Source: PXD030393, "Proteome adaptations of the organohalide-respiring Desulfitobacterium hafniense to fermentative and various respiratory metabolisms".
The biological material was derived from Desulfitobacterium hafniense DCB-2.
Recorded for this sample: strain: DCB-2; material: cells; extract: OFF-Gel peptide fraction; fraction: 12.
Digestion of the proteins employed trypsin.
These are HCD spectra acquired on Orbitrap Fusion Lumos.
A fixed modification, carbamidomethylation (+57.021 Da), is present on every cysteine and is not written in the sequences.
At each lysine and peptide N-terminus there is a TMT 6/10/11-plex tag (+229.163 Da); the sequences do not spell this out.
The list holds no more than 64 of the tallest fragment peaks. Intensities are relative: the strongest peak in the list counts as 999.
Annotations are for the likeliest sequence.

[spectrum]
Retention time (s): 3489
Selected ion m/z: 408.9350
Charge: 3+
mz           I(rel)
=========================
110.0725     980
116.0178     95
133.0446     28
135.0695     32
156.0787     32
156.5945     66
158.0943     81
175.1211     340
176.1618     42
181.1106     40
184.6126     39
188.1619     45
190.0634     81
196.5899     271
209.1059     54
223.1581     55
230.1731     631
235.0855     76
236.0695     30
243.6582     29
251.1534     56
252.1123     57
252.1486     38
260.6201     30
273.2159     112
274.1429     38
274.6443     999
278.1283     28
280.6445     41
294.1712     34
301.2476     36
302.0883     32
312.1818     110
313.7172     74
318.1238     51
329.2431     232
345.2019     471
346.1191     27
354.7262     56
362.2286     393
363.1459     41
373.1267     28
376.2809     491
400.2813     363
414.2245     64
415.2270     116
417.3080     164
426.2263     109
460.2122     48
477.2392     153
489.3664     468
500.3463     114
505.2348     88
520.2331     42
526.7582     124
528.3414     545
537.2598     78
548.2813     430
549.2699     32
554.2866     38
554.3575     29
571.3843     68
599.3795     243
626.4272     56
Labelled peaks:
ion	m/z
immonium H	110.0725
tag ion	230.1731
a1	301.2476
y3++	313.7172
b1	329.2431
y1	376.2809
b2	400.2813
y2	489.3664
a3	500.3463
b3	528.3414
a4	571.3843
b4	599.3795
y3	626.4272
Top candidate: VAQAHLK (0.99)
Modified residues: only the fixed ones | Theoretical neutral mass: 1223.7756 Da | Intensity explained: 43% | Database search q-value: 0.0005 | Protein match: Rhodanese domain protein (Dhaf_1513, B8FP40) | Position in protein: 267-273 | Protein's organism: Desulfitobacterium hafniense | Precursor neutral mass: 1223.783 Da | Residues whose order the peaks leave open: none